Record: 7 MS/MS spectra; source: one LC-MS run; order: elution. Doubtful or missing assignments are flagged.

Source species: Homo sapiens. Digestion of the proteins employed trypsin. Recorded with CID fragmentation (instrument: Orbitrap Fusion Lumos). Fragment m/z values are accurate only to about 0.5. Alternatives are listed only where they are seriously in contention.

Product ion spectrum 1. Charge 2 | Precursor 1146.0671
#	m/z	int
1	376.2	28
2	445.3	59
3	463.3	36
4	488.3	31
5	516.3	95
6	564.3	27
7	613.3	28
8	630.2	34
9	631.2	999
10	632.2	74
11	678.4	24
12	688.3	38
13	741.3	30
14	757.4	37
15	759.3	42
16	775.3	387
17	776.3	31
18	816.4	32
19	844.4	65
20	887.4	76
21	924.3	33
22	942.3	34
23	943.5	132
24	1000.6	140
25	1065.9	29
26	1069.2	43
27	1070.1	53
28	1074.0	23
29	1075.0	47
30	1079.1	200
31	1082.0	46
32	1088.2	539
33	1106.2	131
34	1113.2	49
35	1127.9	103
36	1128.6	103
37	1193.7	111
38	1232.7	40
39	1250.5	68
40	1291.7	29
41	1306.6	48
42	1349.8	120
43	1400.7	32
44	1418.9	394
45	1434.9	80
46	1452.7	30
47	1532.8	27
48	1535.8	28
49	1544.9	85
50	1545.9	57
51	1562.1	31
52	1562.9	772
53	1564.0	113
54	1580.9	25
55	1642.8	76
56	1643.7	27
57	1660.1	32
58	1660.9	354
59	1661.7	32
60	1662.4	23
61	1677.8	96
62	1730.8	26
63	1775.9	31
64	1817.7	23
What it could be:
- (tmt)-SQAN(deam)GAGALSYVS(ph)PNTSK(tmt) (confidence 90%)
Source protein: Poly(A)-specific ribonuclease PARN (PARN, O95453)
Position in protein: 151-168
Taxon: Homo sapiens
Measured neutral mass: 2290.120 Da
Interpreted peaks: 376.2 (y1), 463.3 (y2), 564.3 (y3), 678.4 (y4), 775.3 (y5), 942.3 (y6), 1291.7 (y9), 1532.8 (y12), 1660.9 (y14), 1775.9 (y15), 516.3 (b3), 631.2 (b4), 688.3 (b5), 759.3 (b6), 816.4 (b7), 887.4 (b8), 1000.6 (b9), 1250.5 (b11), 1349.8 (b12), 757.4 (y5-H2O), 844.4 (y6-H3PO4), 943.5 (y7-H3PO4), 1193.7 (y9-H3PO4), 1306.6 (y10-H3PO4), 1434.9 (y12-H3PO4), 1562.9 (y14-H3PO4), 1642.8 (y14-H2O), 1677.8 (y15-H3PO4), 613.3 (b4-H2O), 741.3 (b6-H2O), 1232.7 (b11-H2O), 1418.9 (b13-H3PO4), 1730.8 (b16-H3PO4), 1817.7 (b17-H3PO4), 488.3 (a3), 632.2 (b4 iso1), 776.3 (y5 iso1), 1564.0 (y14-H3PO4 iso1), 1643.7 (y14-H2O iso1), 1661.7 (y14 iso1)

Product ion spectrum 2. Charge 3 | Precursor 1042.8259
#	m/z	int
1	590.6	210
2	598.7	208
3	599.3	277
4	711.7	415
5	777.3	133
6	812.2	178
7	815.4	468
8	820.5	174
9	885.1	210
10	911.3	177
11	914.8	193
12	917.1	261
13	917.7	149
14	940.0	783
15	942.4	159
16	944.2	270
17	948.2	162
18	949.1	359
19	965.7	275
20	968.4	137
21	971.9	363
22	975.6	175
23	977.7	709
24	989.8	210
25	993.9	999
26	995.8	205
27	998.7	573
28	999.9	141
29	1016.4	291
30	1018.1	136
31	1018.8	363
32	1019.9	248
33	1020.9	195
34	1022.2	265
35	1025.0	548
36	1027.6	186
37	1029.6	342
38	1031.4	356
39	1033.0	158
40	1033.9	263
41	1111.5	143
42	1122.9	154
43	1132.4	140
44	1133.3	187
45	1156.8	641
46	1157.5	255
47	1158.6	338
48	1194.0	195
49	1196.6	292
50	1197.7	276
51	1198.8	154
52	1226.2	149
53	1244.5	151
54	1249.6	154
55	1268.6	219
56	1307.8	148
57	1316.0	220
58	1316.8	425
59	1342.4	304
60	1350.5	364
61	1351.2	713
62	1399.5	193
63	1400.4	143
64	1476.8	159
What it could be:
- (tmt)-RLELGNLGN(deam)PQMSQQTSC(cam)ASLDS(ph)PGR (confidence 40%)
- (tmt)-RLELGN(deam)LGNPQMSQQTSC(cam)ASLDS(ph)PGR (confidence 30%)
- (tmt)-RLELGNLGNPQMSQQTSC(cam)ASLDS(ph)PGR isolated at M+1 (confidence 5%)
A deamidated peptide is hard to tell from a heavier isotope of the unmodified one.
Measured neutral mass: 3125.456 Da
Interpreted peaks, assuming the first: 917.1 (y16 2+), 965.7 (y17 2+), 599.3 (b9 2+), 885.1 (b14 2+), 949.1 (b15 2+), 1158.6 (b19 2+), 1316.0 (b22 2+), 1476.8 (b25 2+), 1031.4 (y10-H3PO4), 1132.4 (y11-H3PO4), 812.2 (b13-H2O 2+), 1350.5 (b23-H3PO4 2+), 1399.5 (b24-H3PO4 2+ or b23 2+)

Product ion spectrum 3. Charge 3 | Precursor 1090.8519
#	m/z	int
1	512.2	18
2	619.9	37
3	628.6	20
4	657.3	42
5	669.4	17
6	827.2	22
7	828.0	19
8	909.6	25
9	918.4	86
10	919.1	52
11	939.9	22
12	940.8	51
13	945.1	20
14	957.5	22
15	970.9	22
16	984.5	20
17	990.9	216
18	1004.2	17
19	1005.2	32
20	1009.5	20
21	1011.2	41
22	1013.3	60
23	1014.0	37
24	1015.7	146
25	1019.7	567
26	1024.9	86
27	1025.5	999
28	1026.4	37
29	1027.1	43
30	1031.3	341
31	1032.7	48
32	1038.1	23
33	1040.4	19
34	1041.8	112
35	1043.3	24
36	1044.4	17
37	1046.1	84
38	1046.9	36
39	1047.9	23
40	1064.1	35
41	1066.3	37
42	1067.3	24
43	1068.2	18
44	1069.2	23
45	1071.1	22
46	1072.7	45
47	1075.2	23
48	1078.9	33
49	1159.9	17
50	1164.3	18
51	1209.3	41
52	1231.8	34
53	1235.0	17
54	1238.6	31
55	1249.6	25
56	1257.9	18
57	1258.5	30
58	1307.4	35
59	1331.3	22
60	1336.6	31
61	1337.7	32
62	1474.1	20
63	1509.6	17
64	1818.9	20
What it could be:
- (tmt)-VNS(ph)NGK(tmt)ES(ph)PGSSEFFQEAVSHGK(tmt) isolated at M+1 (confidence 50%)
Measured neutral mass: 3269.534 Da (M+1 peak)
Interpreted peaks: 657.3 (y4), 1231.8 (y9), 918.4 (y15 2+), 1019.7 (b14 2+), 1307.4 (b19 2+), 909.6 (y15-H2O 2+), 1249.6 (b7-H2O), 1336.6 (b8-H3PO4), 970.9 (b14-H3PO4 2+), 1258.5 (b19-H3PO4 2+), 1337.7 (b8-H3PO4 iso1)

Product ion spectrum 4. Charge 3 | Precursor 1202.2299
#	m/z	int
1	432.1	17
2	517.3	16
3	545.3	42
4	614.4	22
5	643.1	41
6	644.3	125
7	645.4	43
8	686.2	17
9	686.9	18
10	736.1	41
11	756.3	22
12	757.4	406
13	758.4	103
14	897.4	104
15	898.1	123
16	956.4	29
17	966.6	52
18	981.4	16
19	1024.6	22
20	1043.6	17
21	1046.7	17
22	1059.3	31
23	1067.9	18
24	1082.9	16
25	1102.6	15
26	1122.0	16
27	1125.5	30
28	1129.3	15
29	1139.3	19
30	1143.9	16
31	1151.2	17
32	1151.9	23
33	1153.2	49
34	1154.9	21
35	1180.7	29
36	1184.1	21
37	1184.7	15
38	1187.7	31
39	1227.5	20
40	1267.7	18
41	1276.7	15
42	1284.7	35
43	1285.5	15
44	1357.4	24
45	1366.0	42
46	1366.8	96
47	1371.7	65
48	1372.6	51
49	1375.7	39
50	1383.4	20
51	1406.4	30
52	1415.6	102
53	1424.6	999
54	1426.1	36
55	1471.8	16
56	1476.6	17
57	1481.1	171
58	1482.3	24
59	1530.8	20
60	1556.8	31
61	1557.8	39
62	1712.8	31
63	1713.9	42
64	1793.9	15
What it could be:
- (tmt)-DSLVLPPTQSSSDSS(ph)PPEVSGPSSSQM(ox)SMK(tmt) isolated at M+1 (confidence 45%)
- (tmt)-DSLVLPPTQSSSDSS(ph)PPEVSGPSSSQMSM(ox)K(tmt) isolated at M+1 (confidence 40%)
- (tmt)-DSLVLPPTQSSSDS(ph)SPPEVSGPSSSQM(ox)SMK(tmt) isolated at M+1 (confidence 10%)
Too few site-determining ions to place the modification firmly.
Measured neutral mass: 3603.668 Da (M+1 peak)
Interpreted peaks, assuming the first: 956.4 (y6), 614.4 (y9 2+), 1284.7 (y10), 643.1 (y10 2+), 1371.7 (y11), 1793.9 (y15), 1125.5 (y19 2+), 545.3 (b3), 644.3 (b4), 757.4 (b5), 1180.7 (b9), 1267.7 (b10), 1556.8 (b13), 1366.8 (y24-H2O 2+), 1712.8 (b15-H3PO4), 897.4 (y15 2+ or b15-H2O 2+), 1481.1 (y26 2+ or y27-H3PO4 2+), 645.4 (b4 iso1), 758.4 (b5 iso1), 1285.5 (y10 iso1), 1372.6 (y11 iso1), 1713.9 (b15-H3PO4 iso1)

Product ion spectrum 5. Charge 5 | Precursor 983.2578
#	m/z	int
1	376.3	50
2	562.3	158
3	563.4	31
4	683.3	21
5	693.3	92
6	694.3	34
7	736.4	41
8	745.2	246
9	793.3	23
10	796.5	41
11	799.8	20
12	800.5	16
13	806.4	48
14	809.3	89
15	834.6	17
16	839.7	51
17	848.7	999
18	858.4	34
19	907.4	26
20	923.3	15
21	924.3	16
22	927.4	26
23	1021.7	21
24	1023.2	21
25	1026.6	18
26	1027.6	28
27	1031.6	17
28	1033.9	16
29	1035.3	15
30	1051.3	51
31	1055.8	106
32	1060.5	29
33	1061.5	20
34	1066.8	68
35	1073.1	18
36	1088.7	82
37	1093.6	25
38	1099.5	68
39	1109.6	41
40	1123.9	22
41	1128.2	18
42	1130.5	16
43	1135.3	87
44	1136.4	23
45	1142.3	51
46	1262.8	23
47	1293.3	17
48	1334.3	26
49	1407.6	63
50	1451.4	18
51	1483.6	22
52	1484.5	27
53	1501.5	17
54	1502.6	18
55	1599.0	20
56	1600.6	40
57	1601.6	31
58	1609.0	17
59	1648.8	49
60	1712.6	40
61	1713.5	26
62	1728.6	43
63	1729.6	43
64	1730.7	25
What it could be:
- (tmt)-YGTELNQGDMK(tmt)PPS(ph)YDSDEGNETEVQPQQNSQLMWK(tmt) isolated at M+1 (confidence 30%)
- (tmt)-YGTELNQGDMK(tmt)PPSYDS(ph)DEGNETEVQPQQNSQLMWK(tmt) isolated at M+1 (confidence 25%)
- (tmt)-YGTELNQGDMK(tmt)PPSYDS(ph)DEGNETEVQPQQN(deam)SQLMWK(tmt) (confidence 5%)
- (tmt)-YGTELNQGDMK(tmt)PPSY(ph)DSDEGNETEVQPQQNSQLMWK(tmt) isolated at M+1 (confidence 5%)
Measured neutral mass: 4911.253 Da (M+1 peak)
Interpreted peaks, assuming the first: 376.3 (y1), 562.3 (y2), 693.3 (y3), 806.4 (y4), 745.2 (y10 2+), 809.3 (y11 2+), 858.4 (y12 2+), 793.3 (b5), 907.4 (b6), 848.7 (b11 2+), 1483.6 (b22 2+), 563.4 (y2 iso1), 694.3 (y3 iso1)

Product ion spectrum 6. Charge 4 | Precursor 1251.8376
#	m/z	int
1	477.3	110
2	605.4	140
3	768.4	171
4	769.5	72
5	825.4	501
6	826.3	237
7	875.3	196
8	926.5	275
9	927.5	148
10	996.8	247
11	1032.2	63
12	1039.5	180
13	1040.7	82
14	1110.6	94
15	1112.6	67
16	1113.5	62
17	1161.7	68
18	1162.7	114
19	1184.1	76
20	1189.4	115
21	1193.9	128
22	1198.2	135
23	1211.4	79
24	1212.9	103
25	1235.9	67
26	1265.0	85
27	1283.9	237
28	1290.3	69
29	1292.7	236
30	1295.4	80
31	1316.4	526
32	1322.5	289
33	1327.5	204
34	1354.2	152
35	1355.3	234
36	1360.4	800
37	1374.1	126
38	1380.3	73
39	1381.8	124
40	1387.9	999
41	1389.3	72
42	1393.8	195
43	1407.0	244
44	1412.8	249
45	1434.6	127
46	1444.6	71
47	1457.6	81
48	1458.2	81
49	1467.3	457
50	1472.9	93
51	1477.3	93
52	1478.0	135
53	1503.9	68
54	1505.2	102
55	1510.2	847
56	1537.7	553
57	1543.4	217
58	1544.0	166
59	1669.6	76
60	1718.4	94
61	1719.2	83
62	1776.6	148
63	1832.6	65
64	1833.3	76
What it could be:
- (tmt)-K(tmt)K(tmt)GELM(ox)ENDQDAMEYS(ph)S(ph)EEEEVDLQTALTGYQTK(tmt) isolated at M+2 (confidence 45%)
- (tmt)-K(tmt)K(tmt)GELM(ox)ENDQDAMEYS(ph)SEEEEVDLQT(ph)ALTGYQTK(tmt) isolated at M+2 (confidence 15%)
- (tmt)-K(tmt)K(tmt)GELM(ox)ENDQDAMEYSS(ph)EEEEVDLQT(ph)ALTGYQTK(tmt) isolated at M+2 (confidence 15%)
- (tmt)-K(tmt)K(tmt)GELM(ox)ENDQDAMEY(ph)SS(ph)EEEEVDLQTALTGYQTK(tmt) isolated at M+2 (confidence 10%)
Too few site-determining ions to place the modification firmly.
Measured neutral mass: 5003.321 Da (M+2 peak)
Interpreted peaks, assuming the first: 477.3 (y2), 605.4 (y3), 768.4 (y4), 825.4 (y5), 926.5 (y6), 1039.5 (y7), 1110.6 (y8), 1211.4 (y9), 1472.9 (y33 3+), 875.3 (b9 2+), 996.8 (b11 2+), 1032.2 (b12 2+), 1718.4 (b22 2+), 1832.6 (b24 2+), 1543.4 (b33 3+), 1112.6 (b4-H2O), 1669.6 (b22-H3PO4 2+), 1189.4 (b24-H3PO4 3+), 769.5 (y4 iso1), 826.3 (y5 iso1), 927.5 (y6 iso1), 1040.7 (y7 iso1)

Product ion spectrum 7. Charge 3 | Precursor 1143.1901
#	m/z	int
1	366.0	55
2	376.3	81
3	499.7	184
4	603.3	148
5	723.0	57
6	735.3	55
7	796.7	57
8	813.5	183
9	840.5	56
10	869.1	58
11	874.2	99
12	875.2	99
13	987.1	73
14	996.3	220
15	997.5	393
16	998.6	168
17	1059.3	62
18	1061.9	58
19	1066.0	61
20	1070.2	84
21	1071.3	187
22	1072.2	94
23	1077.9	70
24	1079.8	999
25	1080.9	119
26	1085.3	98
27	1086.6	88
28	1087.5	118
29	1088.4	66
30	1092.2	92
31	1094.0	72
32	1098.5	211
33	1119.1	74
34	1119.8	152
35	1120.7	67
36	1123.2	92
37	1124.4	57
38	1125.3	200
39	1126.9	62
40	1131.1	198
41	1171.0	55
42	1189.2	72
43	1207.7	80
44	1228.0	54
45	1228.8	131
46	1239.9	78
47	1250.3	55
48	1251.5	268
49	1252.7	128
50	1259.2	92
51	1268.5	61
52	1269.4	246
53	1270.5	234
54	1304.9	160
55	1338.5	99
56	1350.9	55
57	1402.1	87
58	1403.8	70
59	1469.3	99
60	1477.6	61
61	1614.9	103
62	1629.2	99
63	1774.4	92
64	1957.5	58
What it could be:
- (tmt)-MQNNSS(ph)PSIS(ph)PNTSFTSDGSPSPLGGIK(tmt) isolated at M+2 (confidence 40%)
- (tmt)-MQNNS(ph)SPSIS(ph)PNTSFTSDGSPSPLGGIK(tmt) isolated at M+2 (confidence 10%)
Too few site-determining ions to place the modification firmly.
Measured neutral mass: 3426.548 Da (M+2 peak)
Interpreted peaks, assuming the first: 376.3 (y1), 813.5 (y6), 997.5 (y8), 499.7 (y8 2+), 723.0 (y13 2+), 796.7 (y14 2+), 996.3 (y18 2+), 1079.8 (y19 2+), 1228.0 (y22 2+), 1268.5 (b9), 1085.3 (b17 2+), 987.1 (y18-H2O 2+), 1087.5 (y20-H3PO4 2+), 1251.5 (b9-NH3), 869.1 (b14-H3PO4 2+), 1094.0 (b18-H3PO4 2+), 603.3 (y4 or b3), 1469.3 (y26 2+ or b26 2+), 998.6 (y8 iso1), 1252.7 (b9-NH3 iso1)